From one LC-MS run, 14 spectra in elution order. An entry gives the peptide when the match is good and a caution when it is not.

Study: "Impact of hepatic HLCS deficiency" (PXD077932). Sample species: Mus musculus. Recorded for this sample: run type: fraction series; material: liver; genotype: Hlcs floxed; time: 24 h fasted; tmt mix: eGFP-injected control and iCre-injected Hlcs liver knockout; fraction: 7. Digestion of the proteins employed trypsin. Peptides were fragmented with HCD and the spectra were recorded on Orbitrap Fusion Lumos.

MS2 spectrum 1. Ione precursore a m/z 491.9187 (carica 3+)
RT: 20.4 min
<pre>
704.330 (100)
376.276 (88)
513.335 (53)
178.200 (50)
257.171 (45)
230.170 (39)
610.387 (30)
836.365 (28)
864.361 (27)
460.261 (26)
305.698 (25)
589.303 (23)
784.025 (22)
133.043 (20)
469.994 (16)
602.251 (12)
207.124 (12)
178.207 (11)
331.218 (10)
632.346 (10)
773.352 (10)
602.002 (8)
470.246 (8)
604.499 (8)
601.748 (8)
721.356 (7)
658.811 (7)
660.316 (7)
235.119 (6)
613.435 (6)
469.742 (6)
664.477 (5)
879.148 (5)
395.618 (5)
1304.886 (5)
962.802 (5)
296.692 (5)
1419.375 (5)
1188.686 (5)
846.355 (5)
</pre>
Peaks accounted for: 704.330 b4 | 376.276 y1 | 513.335 y2 | 257.171 y2(2+) | 230.170 intact tag | 610.387 y3 | 836.365 a5 | 864.361 b5 | 460.261 b2 | 305.698 y3(2+) | 589.303 b3 | 133.043 immonium C(cam) | 207.124 internal-PH-CO | 331.218 b1 | 235.119 internal-PH | 846.355 b5-H2O
Proposed sequence: [TMT6plex]-TEEDC[Carbamidomethyl]PHK[TMT6plex]
Estimated confidence: 99%
Chemical formula: C56[13C]8H102N14[15N]2O21S
Bonds covered: 7 of 7
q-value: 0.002
Species: Mus musculus
Measured neutral mass: 1472.734 Da
Termini: one end was not made by the enzyme

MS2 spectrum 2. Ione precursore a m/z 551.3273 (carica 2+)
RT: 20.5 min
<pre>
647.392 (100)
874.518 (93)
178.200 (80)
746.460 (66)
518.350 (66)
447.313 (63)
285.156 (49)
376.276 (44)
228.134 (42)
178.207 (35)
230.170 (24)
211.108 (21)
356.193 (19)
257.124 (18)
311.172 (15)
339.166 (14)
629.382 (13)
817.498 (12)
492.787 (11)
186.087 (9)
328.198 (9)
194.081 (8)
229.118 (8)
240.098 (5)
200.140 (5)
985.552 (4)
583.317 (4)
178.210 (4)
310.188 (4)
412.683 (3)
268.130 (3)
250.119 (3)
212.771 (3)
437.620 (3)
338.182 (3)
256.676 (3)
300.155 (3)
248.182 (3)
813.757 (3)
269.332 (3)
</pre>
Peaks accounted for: 647.392 y4 | 874.518 y7 | 746.460 y5 | 518.350 y3 | 447.313 y2 | 285.156 b3 | 376.276 y1 | 228.134 b2 | 230.170 intact tag | 211.108 b2-NH3 | 356.193 b4 | 257.124 internal-QGA | 339.166 b4-NH3 | 629.382 y4-H2O | 817.498 y6 | 492.787 y8-H2O(2+) | 186.087 internal-QG | 328.198 a4 | 229.118 internal-VE | 200.140 a2 | 985.552 y8-NH3 | 268.130 b3-NH3 | 338.182 b4-H2O | 300.155 internal-AVE
Proposed sequence: VQGAVEAAK[TMT6plex]
Estimated confidence: 99%
Chemical formula: C45[13C]4H85N12[15N]O15
Bonds covered: 7 of 8
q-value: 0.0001
Species: Mus musculus
Measured neutral mass: 1100.640 Da

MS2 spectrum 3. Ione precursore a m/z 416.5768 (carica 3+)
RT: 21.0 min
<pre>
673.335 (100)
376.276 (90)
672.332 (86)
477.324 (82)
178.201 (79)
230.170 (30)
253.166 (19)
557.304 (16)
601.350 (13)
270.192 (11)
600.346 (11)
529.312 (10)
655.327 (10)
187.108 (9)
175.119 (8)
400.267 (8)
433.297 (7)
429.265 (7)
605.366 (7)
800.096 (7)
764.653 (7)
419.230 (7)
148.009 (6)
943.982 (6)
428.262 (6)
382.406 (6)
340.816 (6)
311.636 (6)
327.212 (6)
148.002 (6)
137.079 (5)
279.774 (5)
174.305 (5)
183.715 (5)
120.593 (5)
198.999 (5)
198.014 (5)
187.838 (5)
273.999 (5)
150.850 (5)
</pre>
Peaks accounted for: 376.276 y1 | 672.332 b6 | 477.324 y2 | 230.170 intact tag | 253.166 b2-NH3 | 557.304 b5 | 270.192 b2 | 529.312 a5 | 400.267 a4 | 428.262 b4 | 327.212 b3
Proposed sequence: LRGTEDVTK[TMT6plex]
Estimated confidence: 99%
Chemical formula: C50[13C]4H95N14[15N]O18
Bonds covered: 7 of 8
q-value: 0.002
Species: Mus musculus
Measured neutral mass: 1246.709 Da

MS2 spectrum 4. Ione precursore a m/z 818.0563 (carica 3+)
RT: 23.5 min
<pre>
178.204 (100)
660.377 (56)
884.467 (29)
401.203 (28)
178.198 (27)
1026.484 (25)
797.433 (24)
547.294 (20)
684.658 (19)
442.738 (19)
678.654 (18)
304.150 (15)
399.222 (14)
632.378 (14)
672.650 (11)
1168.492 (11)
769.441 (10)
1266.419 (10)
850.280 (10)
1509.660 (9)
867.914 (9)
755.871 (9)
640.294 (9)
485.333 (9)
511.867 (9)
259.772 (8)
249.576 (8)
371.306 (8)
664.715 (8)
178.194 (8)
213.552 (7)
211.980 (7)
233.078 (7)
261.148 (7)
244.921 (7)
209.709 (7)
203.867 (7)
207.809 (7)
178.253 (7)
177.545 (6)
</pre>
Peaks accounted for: 660.377 b4 | 884.467 b6 | 401.203 y4 | 1026.484 b19(2+) | 797.433 b5 | 547.294 b3 | 442.738 b6(2+) | 304.150 y3 | 399.222 b5(2+) | 632.378 a4 | 769.441 a5 | 867.914 b15-H2O(2+) | 755.871 b13-H2O(2+)
Proposed sequence: [TMT6plex]-ETSLHSPSNTSASHSQGGGPPTS
Estimated confidence: 90%
Chemical formula: C97[13C]4H159N30[15N]O40
Bonds covered: 6 of 22
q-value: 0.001
Species: Mus musculus
Measured neutral mass: 2451.147 Da
Termini: one end was not made by the enzyme

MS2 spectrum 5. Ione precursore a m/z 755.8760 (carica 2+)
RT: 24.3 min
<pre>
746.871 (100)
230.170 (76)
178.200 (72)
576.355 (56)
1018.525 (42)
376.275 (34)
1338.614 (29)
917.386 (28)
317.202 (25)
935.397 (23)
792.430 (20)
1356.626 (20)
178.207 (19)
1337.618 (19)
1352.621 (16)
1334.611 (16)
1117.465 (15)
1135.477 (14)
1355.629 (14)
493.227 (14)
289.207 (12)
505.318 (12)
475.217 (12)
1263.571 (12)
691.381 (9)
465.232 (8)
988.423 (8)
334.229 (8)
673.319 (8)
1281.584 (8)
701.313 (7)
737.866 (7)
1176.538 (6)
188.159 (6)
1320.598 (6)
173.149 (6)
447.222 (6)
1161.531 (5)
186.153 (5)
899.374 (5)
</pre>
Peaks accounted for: none made
Proposed sequence: unidentified
Measured neutral mass: 1509.737 Da

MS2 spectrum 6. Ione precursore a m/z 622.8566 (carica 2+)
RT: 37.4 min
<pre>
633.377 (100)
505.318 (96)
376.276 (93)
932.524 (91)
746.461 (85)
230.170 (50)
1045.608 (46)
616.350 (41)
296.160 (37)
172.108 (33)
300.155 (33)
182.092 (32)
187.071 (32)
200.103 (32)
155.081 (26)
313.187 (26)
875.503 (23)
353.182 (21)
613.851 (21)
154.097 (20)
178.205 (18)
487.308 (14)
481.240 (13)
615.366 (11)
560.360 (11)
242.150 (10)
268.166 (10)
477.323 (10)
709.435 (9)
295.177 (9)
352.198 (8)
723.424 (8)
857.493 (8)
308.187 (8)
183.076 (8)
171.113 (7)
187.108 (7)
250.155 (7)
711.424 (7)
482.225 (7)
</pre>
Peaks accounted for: 633.377 y3 | 505.318 y2 | 376.276 y1 | 932.524 y6 | 746.461 y4 | 230.170 intact tag | 1045.608 y7 | 616.350 y3-NH3 | 296.160 b3-NH3 | 172.108 a2 | 300.155 internal-LGE | 182.092 b2-H2O | 187.071 internal-GE | 200.103 b2 | 313.187 b3 | 875.503 y5 | 353.182 b4-NH3 | 613.851 p-H2O(2+) | 487.308 y2-H2O | 481.240 b5-H2O | 615.366 y3-H2O | 242.150 internal-LQ | 295.177 b3-H2O | 352.198 b4-H2O | 857.493 y5-H2O | 183.076 b2-NH3 | 171.113 internal-LG | 482.225 b5-NH3
Proposed sequence: QALGELQEK[TMT6plex]
Estimated confidence: 99%
Chemical formula: C51[13C]4H94N13[15N]O18
Bonds covered: 7 of 8
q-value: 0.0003
Species: Mus musculus
Measured neutral mass: 1243.699 Da

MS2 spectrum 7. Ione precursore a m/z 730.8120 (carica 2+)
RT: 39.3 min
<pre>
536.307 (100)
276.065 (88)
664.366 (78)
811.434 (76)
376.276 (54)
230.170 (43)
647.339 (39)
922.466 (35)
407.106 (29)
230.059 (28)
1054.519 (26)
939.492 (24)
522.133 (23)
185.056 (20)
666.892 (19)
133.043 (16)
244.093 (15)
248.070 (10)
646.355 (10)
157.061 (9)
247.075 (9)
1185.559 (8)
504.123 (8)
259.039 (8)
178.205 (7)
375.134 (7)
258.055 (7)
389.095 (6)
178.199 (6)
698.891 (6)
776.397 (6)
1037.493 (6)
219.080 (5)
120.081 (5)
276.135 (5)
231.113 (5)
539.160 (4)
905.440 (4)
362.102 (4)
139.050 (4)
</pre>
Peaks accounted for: 536.307 y2 | 276.065 b2 | 664.366 y3 | 811.434 y4 | 376.276 y1 | 230.170 intact tag | 647.339 y3-NH3 | 922.466 y5-NH3 | 407.106 b3 | 1054.519 y6 | 939.492 y5 | 522.133 b4 | 133.043 a1 | 244.093 internal-DQ | 248.070 a2 | 646.355 y3-H2O | 247.075 internal-DM | 1185.559 y7 | 504.123 b4-H2O | 375.134 internal-MDQ | 258.055 b2-H2O | 389.095 b3-H2O | 1037.493 y6-NH3 | 219.080 internal-DM-CO | 120.081 immonium F | 276.135 internal-QF | 362.102 internal-DMD
Proposed sequence: C[Carbamidomethyl]DMDQFQC[Carbamidomethyl]K[TMT6plex]
Estimated confidence: 99%
Chemical formula: C56[13C]4H94N15[15N]O20S3
Bonds covered: 7 of 8
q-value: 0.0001
Species: Mus musculus
Measured neutral mass: 1459.609 Da

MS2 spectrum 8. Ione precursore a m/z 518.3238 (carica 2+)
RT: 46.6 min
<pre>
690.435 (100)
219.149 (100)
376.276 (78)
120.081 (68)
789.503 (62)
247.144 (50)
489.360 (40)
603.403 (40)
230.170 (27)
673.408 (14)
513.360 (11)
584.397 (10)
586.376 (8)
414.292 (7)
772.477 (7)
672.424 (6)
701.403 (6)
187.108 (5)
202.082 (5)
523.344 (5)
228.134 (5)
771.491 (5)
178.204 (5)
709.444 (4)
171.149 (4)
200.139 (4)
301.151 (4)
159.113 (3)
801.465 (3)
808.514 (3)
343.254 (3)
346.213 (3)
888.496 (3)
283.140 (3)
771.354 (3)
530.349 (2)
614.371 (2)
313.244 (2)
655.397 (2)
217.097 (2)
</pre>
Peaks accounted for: 690.435 y4 | 219.149 a2 | 376.276 y1 | 120.081 immonium F | 789.503 y5 | 247.144 b2 | 489.360 y2 | 603.403 y3 | 230.170 intact tag | 673.408 y4-NH3 | 586.376 y3-NH3 | 772.477 y5-NH3 | 672.424 y4-H2O | 187.108 internal-VS | 202.082 internal-SN | 228.134 internal-NL | 771.491 y5-H2O | 200.139 internal-NL-CO | 301.151 internal-VSN | 159.113 internal-VS-CO | 346.213 b3 | 283.140 internal-VSN-H2O
Proposed sequence: FVVSNLK[TMT6plex]
Estimated confidence: 98%
Chemical formula: C46[13C]4H83N10[15N]O12
Bonds covered: 5 of 6
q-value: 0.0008
Species: Mus musculus
Measured neutral mass: 1034.633 Da

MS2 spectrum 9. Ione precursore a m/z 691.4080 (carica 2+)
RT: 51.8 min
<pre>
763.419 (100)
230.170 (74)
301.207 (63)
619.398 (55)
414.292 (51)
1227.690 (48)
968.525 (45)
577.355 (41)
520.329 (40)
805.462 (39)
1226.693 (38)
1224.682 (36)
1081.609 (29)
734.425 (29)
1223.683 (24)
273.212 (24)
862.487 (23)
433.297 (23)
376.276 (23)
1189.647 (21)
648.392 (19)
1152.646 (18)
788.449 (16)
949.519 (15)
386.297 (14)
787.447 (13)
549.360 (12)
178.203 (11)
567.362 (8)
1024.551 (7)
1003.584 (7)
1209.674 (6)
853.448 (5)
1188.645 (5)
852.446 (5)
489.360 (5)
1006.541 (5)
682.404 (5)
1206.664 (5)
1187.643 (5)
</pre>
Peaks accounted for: 763.419 b5 | 230.170 intact tag | 301.207 b1 | 619.398 y4 | 414.292 b2 | 968.525 y7 | 577.355 b3 | 520.329 y3 | 805.462 y6 | 1081.609 y8 | 734.425 y5 | 273.212 a1 | 862.487 b6 | 433.297 y2 | 376.276 y1 | 648.392 b4 | 949.519 b7 | 386.297 a2 | 787.447 y6-H2O | 549.360 a3 | 1006.541 b8 | 682.404 p-H2O(2+)
Proposed sequence: [TMT6plex]-ALYADVSGK[TMT6plex]
Estimated confidence: 99%
Chemical formula: C57[13C]8H106N12[15N]2O18
Bonds covered: 8 of 8
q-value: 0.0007
Species: Mus musculus
Measured neutral mass: 1380.801 Da
Termini: one end was not made by the enzyme

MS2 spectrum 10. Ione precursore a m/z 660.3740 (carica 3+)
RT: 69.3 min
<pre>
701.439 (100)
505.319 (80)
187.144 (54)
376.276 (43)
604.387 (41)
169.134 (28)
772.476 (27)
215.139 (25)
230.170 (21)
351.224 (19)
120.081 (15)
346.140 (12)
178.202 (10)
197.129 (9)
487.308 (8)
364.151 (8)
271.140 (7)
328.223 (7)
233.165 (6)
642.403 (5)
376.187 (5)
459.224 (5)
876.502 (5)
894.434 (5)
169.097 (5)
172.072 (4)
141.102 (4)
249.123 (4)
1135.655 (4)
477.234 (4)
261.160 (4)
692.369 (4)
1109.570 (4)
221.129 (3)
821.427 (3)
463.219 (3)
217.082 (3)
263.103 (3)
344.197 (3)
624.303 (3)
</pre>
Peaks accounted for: 701.439 y4 | 505.319 y2 | 187.144 a2 | 376.276 y1 | 604.387 y3 | 772.476 y5 | 215.139 b2 | 230.170 intact tag | 351.224 y4(2+) | 120.081 immonium F | 346.140 internal-FDT-H2O | 197.129 b2-H2O | 487.308 y2-H2O | 364.151 internal-FDT | 271.140 internal-VNG | 328.223 b3 | 233.165 internal-LF-CO | 376.187 internal-LFD | 169.097 internal-AP | 172.072 internal-NG | 141.102 internal-AP-CO | 249.123 internal-TF | 477.234 internal-LFDT | 261.160 internal-LF | 221.129 internal-TF-CO | 463.219 internal-DTFV | 217.082 internal-DT | 263.103 internal-FD
Proposed sequence: TILFDTFVNGVAPVEK[TMT6plex]
Estimated confidence: 90%
Chemical formula: C90[13C]4H148N19[15N]O26
Bonds covered: 7 of 15
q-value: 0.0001
Species: Mus musculus
Measured neutral mass: 1978.100 Da

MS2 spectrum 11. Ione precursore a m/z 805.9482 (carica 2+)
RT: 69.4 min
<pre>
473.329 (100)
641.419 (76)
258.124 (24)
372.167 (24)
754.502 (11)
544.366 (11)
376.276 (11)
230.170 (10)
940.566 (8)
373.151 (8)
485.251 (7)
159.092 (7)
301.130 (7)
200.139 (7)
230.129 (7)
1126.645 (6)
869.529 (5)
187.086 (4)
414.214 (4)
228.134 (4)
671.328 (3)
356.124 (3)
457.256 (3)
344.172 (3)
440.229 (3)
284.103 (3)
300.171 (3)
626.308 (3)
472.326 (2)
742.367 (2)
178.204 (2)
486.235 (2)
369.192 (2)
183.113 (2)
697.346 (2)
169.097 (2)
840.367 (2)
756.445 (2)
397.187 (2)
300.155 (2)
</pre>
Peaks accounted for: 473.329 y2 | 641.419 y4 | 258.124 b2 | 372.167 b3 | 754.502 y5 | 544.366 y3 | 376.276 y1 | 230.170 intact tag | 940.566 y7 | 373.151 internal-WAD | 485.251 b4 | 159.092 immonium W | 301.130 internal-WN | 200.139 internal-NI-CO | 230.129 a2 | 1126.645 y8 | 869.529 y6 | 414.214 internal-WNI | 228.134 internal-NI | 671.328 b5 | 457.256 a4 | 344.172 a3 | 300.171 internal-IW | 742.367 b6 | 486.235 internal-IWAD | 169.097 internal-PA | 840.367 b7-NH3 | 300.155 internal-ADI
Proposed sequence: AWNIWADIPAPK[TMT6plex]
Estimated confidence: 99%
Chemical formula: C75[13C]4H116N17[15N]O18
Bonds covered: 10 of 11
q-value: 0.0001
Species: Mus musculus
Measured neutral mass: 1609.882 Da

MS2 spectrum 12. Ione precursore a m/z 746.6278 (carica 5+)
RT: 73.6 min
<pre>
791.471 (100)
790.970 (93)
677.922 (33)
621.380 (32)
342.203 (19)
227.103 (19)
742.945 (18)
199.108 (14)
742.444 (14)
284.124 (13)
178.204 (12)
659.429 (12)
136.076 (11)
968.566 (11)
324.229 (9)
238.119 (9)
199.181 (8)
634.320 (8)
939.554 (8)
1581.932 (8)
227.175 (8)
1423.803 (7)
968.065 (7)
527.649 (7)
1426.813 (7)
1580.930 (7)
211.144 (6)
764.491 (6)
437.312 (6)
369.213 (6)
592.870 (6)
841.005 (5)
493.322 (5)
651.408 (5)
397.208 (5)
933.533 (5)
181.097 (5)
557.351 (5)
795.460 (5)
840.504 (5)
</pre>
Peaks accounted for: 791.471 y13(2+) isotope | 790.970 y13(2+) | 677.922 y11(2+) | 621.380 y10(2+) | 342.203 b3 | 227.103 internal-PE | 742.945 y12(2+) isotope | 199.108 internal-PT | 742.444 y12(2+) | 284.124 internal-PEG | 659.429 y4 | 136.076 immonium Y | 968.566 y17(2+) isotope | 324.229 internal-PIL | 199.181 a2 | 939.554 y16(2+) | 1581.932 y13 isotope | 227.175 b2 | 968.065 y17(2+) | 527.649 y13(3+) | 1580.930 y13 | 211.144 internal-PI | 764.491 b7 | 437.312 internal-PILL | 369.213 internal-LGPT | 592.870 y9(2+) | 841.005 y14(2+) isotope | 493.322 y7(2+) | 651.408 b6 | 397.208 internal-PEGL | 181.097 internal-PT-H2O | 557.351 y8(2+) | 840.504 y14(2+)
Proposed sequence: LLDVPILLTEQYPEGLGPTVPELGAQGIRPVSK[TMT6plex]
Estimated confidence: 90%
Chemical formula: C168[13C]4H283N40[15N]O50
Bonds covered: 15 of 32
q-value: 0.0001
Species: Mus musculus
Measured neutral mass: 3728.103 Da

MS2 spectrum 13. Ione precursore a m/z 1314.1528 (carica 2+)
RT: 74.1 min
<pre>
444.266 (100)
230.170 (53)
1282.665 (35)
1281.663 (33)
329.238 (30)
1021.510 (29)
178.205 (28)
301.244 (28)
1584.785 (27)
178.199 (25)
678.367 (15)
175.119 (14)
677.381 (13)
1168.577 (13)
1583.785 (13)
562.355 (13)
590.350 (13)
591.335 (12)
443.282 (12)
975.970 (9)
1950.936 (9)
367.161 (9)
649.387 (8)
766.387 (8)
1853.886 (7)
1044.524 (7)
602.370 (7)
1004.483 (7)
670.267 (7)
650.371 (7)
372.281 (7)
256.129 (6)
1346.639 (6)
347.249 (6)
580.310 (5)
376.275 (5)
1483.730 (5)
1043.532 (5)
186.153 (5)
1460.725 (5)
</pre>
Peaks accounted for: 230.170 intact tag | 1282.665 y10 isotope | 1281.663 y10 | 329.238 b1 | 1021.510 y8 | 301.244 a1 | 175.119 y1 | 677.381 b4 | 1168.577 y9 | 562.355 a3 | 590.350 b3 | 443.282 b2 | 975.970 y17(2+) | 1950.936 y17 | 367.161 internal-PPGD | 649.387 a4 | 766.387 y5 | 1853.886 y16 | 1004.483 y8-NH3 | 256.129 internal-PGT | 1346.639 b11 | 580.310 y4 | 1483.730 y12 | 1043.532 b8
Proposed sequence: [TMT6plex]-VNFSPPGDTSN[Deamidated]LFPGTWYLER
Estimated confidence: 98%
Chemical formula: C119[13C]4H176N27[15N]O36
Bonds covered: 13 of 20
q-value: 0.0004
Species: Mus musculus
Measured neutral mass: 2626.291 Da

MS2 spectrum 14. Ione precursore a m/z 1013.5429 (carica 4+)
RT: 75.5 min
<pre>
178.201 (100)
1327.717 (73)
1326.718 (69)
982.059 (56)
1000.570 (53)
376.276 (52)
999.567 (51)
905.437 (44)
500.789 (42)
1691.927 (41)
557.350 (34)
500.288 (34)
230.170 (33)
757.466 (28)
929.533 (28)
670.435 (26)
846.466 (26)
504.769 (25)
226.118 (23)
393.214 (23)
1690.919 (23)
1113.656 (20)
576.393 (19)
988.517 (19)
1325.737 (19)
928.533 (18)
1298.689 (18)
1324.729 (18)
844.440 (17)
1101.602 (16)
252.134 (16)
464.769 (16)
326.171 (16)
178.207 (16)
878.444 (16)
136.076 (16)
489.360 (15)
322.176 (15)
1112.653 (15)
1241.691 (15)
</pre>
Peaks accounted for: 1000.570 b8 isotope | 999.567 b8 | 557.350 b3 | 230.170 intact tag | 757.466 b5 | 670.435 b4 | 846.466 y16(2+) | 226.118 internal-GPA | 1113.656 b9 isotope | 988.517 y9 | 1325.737 b11-H2O isotope | 928.533 b7 | 1324.729 b11-H2O | 1101.602 y10 | 252.134 internal-PPG | 1112.653 b9 | 1241.691 b10
Proposed sequence: [TMT6plex]-VLDLSGNALETLPPGEGLGPAEPPGLPQ[Deamidated]LQSLNLSGNR
Estimated confidence: 60%
Other possibilities: [TMT6plex]-VLDLSGNALETLPPGEGLGPAEPPGLPQLQSLNLSGNR picked at isotope +1 5%
Measured neutral mass: 4050.142 Da